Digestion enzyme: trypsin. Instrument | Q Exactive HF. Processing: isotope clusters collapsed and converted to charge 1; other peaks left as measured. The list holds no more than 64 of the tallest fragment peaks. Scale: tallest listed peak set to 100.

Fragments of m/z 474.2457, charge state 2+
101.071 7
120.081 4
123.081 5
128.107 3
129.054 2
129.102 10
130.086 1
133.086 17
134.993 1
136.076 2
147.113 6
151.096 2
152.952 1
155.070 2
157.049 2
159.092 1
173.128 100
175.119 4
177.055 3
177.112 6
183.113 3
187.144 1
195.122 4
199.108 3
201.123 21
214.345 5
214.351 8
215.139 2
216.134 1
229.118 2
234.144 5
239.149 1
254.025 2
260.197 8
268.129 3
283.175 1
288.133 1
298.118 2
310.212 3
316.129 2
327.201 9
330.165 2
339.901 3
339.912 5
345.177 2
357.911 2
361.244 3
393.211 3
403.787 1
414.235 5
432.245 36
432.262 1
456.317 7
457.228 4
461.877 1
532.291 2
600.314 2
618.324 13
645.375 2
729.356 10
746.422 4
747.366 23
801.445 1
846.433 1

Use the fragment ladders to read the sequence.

With a charge of 2+, the precursor at m/z 474.2457 amounts to 946.477 Da as a neutral molecule.

Reading the y ions from the C-terminus, with water plus a proton (19.018) as the start:
y1 147.113: +128.095 = K
y2 234.144: +87.031 = S
y4 432.245: +198.101 = a gap that could be P + T
y5 618.324: +186.079 = W
y6 747.366: +129.042 = E
y7 846.433: +99.067 = V
Interval from the last y ion to the full peptide (MH+): 101.05 = T

From the N-terminus, the b series, with one proton (1.007) as its origin:
b2 201.123: +200.116 = a gap that could be L/I + S, or T + V
b3 330.165: +129.042 = E

That gives TVEW{198.101}SK; these steps do not settle the rest.

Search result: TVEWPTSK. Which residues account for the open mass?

The gap of 198.101 is PT, calculated 198.100.
Whole peptide: calculated 946.476 Da, measured 946.477.

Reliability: confident, 99%
Annotated peaks:
ion	m/z
a2	173.13
y4	432.25
y6	747.37
b2	201.12
y5	618.32
y1-H2O	129.10
y6-H2O	729.36
y1	147.11
y4-H2O	414.24
y2	234.14
int(PT)	199.11
b2-H2O	183.11
b3	330.17
y5-H2O	600.31
int(EW)	316.13
int(EW-H2O)	298.12
int(VE)	229.12
imm. W	159.09
y1-NH3	130.09
int(EW-CO)	288.13
y2-H2O	216.13
y7	846.43